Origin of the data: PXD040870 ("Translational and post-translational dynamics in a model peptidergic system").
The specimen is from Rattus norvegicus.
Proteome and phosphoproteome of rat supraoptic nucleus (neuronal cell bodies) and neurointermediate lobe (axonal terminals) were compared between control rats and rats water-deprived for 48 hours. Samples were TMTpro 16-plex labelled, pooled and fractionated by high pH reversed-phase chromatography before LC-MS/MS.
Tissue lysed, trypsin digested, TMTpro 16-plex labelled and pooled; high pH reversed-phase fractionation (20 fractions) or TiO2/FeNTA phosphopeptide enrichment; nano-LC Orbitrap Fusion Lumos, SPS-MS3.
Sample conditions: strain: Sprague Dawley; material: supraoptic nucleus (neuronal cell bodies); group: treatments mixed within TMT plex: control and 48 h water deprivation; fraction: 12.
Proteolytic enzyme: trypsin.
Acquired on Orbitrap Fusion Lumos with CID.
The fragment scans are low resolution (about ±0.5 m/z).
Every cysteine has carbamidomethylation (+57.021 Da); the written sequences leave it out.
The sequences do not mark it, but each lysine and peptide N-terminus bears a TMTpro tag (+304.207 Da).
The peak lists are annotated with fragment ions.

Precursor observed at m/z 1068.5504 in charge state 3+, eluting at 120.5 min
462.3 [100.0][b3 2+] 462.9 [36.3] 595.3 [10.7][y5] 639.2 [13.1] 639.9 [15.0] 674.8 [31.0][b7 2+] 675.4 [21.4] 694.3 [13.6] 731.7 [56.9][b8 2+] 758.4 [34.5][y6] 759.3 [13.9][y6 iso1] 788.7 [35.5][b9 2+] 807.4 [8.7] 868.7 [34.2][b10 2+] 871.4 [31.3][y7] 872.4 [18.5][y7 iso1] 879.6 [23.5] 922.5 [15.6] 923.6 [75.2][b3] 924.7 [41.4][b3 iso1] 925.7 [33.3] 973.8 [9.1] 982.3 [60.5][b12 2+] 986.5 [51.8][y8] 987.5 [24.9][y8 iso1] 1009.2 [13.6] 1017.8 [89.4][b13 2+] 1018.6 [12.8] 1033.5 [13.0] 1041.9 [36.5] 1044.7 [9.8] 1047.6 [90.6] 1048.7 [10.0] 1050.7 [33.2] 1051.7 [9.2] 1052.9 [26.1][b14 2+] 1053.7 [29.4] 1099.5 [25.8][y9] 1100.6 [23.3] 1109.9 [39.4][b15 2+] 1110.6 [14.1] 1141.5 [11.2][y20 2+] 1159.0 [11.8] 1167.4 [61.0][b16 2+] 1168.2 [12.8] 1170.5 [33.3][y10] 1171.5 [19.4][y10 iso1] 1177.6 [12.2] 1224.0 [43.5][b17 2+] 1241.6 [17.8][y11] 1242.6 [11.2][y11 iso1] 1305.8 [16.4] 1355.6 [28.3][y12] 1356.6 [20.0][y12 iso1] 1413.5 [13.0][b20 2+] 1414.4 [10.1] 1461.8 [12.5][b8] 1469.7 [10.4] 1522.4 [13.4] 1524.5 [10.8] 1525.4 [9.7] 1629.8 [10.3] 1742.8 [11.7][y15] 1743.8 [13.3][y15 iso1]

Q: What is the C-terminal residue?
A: Arginine, i.e. R.

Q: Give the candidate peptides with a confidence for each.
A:
1. KADPQEAINCLNAAIDIYTDM[Oxidation]GR (prob. 0.99)

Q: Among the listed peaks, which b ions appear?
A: b3, b7, b8, b9, b10, b12, b13, b14, b15, b16, b17 and b20.

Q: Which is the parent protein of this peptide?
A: Beta-soluble NSF attachment protein (Napb, P85969), residues 94 to 116.